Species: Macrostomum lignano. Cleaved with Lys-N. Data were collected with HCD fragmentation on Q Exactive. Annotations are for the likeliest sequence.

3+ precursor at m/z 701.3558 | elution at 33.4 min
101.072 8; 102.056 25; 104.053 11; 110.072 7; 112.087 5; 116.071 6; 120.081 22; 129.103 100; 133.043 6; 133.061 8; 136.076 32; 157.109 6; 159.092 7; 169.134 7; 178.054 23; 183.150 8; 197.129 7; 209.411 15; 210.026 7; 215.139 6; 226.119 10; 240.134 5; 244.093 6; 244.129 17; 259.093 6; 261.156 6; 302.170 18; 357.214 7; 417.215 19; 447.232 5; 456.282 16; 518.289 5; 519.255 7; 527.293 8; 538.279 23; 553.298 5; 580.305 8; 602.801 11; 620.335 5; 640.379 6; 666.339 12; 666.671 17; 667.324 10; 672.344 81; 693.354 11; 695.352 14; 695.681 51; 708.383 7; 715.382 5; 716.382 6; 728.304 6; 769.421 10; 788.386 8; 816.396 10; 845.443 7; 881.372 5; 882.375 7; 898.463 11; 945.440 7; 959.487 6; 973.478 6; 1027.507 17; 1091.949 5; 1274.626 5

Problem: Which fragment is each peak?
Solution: 101.072 imm(Q), 102.056 imm(E), 112.087 imm(R-NH3), 302.170 y5^2, 417.215 y7^2, 447.232 y4, 527.293 b4, 538.279 y9^2, 602.801 y10^2, 640.379 b5, 667.324 y11^2, 695.352 prec-H2O^3, 695.681 prec-NH3^3, 769.421 b6, 788.386 y13^2, 816.396 y7-NH3, 898.463 b7, 945.440 y8-NH3, 973.478 y16^2, 1027.507 b8

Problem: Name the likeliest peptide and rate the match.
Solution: RIQELEEELETERQGRS
P(correct): 99%

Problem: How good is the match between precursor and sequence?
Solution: Calculated m/z: 701.3539; error: +2.7 ppm.

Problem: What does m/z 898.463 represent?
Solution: m/z 898.463 is labelled b7, which refers to the first 7 residues (RIQELEE), charge 1+.